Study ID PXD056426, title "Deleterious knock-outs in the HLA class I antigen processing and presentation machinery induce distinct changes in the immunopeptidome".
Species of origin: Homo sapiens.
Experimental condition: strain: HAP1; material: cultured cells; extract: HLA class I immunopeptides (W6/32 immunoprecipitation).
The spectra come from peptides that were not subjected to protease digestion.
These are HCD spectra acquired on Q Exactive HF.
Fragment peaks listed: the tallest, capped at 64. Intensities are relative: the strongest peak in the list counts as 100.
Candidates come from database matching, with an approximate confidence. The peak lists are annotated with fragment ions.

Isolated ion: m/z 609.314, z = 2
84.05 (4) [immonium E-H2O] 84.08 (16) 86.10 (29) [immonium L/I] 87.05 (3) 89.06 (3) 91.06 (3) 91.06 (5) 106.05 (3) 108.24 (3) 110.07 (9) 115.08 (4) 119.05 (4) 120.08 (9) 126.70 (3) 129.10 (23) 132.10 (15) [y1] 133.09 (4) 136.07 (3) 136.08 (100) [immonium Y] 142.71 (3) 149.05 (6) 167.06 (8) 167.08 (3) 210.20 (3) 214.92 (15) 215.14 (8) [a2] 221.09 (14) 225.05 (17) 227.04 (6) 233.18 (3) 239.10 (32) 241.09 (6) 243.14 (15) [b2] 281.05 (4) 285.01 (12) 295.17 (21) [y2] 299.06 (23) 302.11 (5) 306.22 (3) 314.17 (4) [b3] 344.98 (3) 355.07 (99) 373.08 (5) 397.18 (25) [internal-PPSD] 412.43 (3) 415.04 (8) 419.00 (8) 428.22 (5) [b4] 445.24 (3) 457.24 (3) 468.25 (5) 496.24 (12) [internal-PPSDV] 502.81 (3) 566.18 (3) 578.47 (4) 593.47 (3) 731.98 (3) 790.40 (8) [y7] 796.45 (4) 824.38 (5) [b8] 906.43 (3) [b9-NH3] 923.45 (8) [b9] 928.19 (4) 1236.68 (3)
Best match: LEANPPSDVYL (0.99)
PTMs: none
Monoisotopic mass: 1216.5976 Da
Bond coverage: 6 of 10
Neutral mass: 1216.613 Da